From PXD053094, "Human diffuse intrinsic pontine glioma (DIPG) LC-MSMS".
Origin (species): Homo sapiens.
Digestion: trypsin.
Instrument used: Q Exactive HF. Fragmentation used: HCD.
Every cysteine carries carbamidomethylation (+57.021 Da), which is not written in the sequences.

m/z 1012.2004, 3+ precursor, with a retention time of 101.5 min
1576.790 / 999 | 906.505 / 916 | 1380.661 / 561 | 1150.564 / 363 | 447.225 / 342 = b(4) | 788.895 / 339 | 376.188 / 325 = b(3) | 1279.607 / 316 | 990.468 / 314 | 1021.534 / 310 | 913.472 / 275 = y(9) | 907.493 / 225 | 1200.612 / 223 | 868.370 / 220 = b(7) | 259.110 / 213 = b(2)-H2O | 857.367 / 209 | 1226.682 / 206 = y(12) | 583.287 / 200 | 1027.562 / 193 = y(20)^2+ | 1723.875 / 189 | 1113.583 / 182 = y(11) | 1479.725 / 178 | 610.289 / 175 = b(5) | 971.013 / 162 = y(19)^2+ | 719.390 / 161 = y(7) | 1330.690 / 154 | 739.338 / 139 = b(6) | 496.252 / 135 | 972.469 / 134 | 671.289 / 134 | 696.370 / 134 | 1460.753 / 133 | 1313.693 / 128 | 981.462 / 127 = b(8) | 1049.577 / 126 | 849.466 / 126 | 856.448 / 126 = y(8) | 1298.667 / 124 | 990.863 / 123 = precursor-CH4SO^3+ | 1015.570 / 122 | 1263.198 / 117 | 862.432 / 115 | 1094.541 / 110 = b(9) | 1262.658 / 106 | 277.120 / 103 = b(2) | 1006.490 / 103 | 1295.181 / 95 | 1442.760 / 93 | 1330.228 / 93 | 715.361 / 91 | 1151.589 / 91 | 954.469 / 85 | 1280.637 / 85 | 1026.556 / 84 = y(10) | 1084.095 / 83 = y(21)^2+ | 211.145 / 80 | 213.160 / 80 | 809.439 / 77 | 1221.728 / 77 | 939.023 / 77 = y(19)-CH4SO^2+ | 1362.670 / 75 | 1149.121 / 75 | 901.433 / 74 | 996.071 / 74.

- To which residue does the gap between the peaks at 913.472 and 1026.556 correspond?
  Delta = 113.084; match: leucine or isoleucine (L/I) (residue mass 113.084).

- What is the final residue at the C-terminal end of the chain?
  Arginine, R.

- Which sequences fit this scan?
  [+42.0106]-SFVAYEELIKEGDTAILSLGHGAM[+15.9949]VAVR
Confidence: 90%

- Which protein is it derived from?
  tRNA (adenine(58)-N(1))-methyltransferase catalytic subunit TRMT61A (TRMT61A, Q96FX7), residues 2 to 29.

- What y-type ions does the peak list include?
  y7, y8, y9, y10, y11, y12, y19, y20 and y21.

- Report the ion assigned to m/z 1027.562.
  m/z 1027.562 is y(20)^2+: the last 20 residues (IKEGDTAILSLGHGAMVAVR), charge 2+.

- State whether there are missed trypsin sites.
  1 found, after K10.